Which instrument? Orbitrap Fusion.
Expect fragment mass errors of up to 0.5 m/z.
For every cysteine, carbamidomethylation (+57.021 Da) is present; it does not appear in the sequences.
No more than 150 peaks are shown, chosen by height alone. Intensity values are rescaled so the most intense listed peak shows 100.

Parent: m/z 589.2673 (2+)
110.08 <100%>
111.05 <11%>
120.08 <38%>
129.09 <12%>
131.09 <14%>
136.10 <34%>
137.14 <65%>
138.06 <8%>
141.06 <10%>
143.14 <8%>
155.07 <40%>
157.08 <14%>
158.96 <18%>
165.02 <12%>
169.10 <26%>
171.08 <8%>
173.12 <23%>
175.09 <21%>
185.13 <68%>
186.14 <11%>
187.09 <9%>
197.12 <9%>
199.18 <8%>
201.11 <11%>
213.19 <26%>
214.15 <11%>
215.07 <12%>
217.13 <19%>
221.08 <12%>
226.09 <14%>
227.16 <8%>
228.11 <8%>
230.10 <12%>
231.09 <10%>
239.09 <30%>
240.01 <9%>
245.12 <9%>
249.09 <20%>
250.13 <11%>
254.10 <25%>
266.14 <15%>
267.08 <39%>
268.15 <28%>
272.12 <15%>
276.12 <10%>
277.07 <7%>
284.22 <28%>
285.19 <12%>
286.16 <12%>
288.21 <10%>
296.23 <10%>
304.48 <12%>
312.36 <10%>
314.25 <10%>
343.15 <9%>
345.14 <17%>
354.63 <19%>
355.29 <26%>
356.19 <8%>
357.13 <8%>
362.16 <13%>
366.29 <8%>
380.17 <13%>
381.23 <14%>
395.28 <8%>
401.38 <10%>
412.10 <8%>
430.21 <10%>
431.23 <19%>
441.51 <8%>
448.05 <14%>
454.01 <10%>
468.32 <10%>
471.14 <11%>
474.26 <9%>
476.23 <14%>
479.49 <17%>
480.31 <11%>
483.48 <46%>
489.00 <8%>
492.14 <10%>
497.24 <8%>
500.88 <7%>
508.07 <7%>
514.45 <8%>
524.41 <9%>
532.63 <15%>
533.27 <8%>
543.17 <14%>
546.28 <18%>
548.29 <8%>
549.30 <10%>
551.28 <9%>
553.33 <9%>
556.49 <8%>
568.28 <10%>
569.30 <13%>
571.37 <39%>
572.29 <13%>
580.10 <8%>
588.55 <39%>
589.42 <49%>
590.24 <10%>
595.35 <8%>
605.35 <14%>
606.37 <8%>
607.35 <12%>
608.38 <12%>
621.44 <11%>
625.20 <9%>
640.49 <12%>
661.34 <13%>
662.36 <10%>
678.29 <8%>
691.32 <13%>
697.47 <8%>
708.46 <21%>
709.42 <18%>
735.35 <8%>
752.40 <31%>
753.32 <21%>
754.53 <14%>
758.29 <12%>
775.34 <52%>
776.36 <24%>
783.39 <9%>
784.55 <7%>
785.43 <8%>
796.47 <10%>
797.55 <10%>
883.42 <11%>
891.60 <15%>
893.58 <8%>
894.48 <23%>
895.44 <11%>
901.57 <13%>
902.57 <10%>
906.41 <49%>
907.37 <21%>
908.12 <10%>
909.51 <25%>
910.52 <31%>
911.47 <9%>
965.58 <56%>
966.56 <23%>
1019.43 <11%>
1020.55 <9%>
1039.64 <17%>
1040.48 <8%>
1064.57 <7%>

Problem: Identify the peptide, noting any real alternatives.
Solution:
1. ASLMNDDFEK(+8) (0.99)

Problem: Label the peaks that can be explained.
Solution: 155.07 = y(1), 284.22 = y(2), 431.23 = y(3), 546.28 = y(4), 661.34 = y(5), 775.34 = y(6), 906.41 = y(7), 1019.43 = y(8), 158.96 = b(2), 272.12 = b(3), 894.48 = b(8), 137.14 = y(1)-H2O, 141.06 = b(2)-H2O, 254.10 = b(3)-H2O, 131.09 = a(2), 120.08 = imm F, 776.36 = y(6) iso1, 895.44 = b(8) iso1, 907.37 = y(7) iso1